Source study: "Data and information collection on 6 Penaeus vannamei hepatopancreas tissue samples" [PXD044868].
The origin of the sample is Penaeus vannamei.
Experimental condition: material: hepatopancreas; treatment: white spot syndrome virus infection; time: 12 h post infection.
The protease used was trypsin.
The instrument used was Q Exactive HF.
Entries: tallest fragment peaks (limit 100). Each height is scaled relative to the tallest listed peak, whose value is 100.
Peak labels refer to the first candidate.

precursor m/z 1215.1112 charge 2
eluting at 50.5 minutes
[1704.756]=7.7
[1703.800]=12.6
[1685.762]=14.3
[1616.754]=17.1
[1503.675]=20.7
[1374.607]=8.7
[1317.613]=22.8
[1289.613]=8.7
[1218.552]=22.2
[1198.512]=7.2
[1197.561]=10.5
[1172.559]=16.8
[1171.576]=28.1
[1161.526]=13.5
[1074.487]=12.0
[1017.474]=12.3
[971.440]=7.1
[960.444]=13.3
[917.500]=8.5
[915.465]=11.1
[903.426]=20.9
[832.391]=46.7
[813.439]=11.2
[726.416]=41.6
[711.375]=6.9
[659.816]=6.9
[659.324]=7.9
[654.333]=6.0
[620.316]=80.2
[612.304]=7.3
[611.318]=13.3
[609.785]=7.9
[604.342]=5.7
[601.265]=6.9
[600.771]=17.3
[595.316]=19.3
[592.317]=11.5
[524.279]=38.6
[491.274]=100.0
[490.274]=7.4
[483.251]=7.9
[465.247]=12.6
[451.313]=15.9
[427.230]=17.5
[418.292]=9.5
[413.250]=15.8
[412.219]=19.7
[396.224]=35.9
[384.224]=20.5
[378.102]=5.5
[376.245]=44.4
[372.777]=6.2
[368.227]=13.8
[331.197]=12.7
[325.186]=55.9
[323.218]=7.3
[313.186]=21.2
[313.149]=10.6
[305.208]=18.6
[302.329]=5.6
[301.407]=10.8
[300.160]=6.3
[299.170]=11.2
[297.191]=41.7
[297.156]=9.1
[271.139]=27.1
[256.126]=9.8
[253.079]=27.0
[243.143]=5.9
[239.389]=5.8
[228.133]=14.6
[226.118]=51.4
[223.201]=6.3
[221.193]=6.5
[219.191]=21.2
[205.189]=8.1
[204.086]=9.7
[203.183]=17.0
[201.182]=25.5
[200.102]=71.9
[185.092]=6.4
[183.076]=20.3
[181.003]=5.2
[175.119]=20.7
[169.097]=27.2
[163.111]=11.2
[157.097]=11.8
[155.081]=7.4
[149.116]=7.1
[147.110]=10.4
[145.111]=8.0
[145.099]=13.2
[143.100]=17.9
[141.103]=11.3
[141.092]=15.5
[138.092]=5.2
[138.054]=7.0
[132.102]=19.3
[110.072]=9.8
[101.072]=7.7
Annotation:
132.102  y(1) +L
331.197  y(3) +QA
726.416  y(8)
813.439  y(9) +S
376.245  b(1) +(itraq8)-A
491.274  b(2) +D
620.316  b(3) +E
832.391  b(5) +PD
903.426  b(6) +A
960.444  b(7) +G
1017.474  b(8) +G
1074.487  b(9) +G
1161.526  b(10) +S
1218.552  b(11) +G
1317.613  b(12) +V
1503.675  b(14) +GE
1616.754  b(15) +L
1703.800  b(16) +S
313.186  y(3)-18
384.224  y(4)-18
1685.762  b(16)-18
592.317  a(3)
1289.613  a(12)
226.118  internal PAG
228.133  internal AGV
256.126  internal SPA
271.139  internal AQA
299.170  internal VAQ
313.149  internal SPAG
325.186  internal PAGV
396.224  internal PAGVA
524.279  internal PAGVAQ
101.072  immonium Q
305.208  intact tag
Proposed peptide: (itraq8)-ADEPDAGGGSGVGELSPAGVAQAL [0.99]
Formula: C95[13C]7H165N28[15N]O39
Precursor mass error: +2.2 ppm
Explained intensity: 51%
Backbone bonds with an ion: 16 of 23
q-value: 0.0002
Residues whose order the peaks leave open: P4-D5, G13-E14, P17-A21, Q22-A23